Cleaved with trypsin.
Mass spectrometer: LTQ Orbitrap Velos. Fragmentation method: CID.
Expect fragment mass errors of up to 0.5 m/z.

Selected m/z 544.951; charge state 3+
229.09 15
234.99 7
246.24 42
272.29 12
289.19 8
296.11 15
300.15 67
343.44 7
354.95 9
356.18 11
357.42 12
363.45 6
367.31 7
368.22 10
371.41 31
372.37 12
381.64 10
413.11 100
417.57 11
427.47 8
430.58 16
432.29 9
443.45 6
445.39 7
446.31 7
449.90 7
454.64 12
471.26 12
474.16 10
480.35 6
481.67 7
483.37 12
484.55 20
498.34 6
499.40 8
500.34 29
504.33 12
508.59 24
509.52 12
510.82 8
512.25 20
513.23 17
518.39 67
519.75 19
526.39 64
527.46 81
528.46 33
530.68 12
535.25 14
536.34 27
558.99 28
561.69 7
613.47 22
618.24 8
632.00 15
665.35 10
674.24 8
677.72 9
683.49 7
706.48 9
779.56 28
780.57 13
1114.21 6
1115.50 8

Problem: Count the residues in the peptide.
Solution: It contains 14 residues.

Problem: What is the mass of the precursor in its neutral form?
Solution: That works out to 1631.831 Da: (m/z − 1.00728) × 3.

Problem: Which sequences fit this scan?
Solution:
  DPDAITIQNFFPVR	0.99

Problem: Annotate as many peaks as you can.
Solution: 300.15 -> a3 | 354.95 -> b7-H2O^2 | 371.41 -> y3 | 445.39 -> y7-H2O^2 | 454.64 -> y7^2 | 500.34 -> y4-H2O | 510.82 -> y8^2 | 512.25 -> b5 | 518.39 -> y4 | 561.69 -> y9^2 | 613.47 -> b6 | 618.24 -> y10^2 | 632.00 -> b11^2 | 665.35 -> y5 | 779.56 -> y6 | 780.57 -> y6 iso1 | 1115.50 -> b10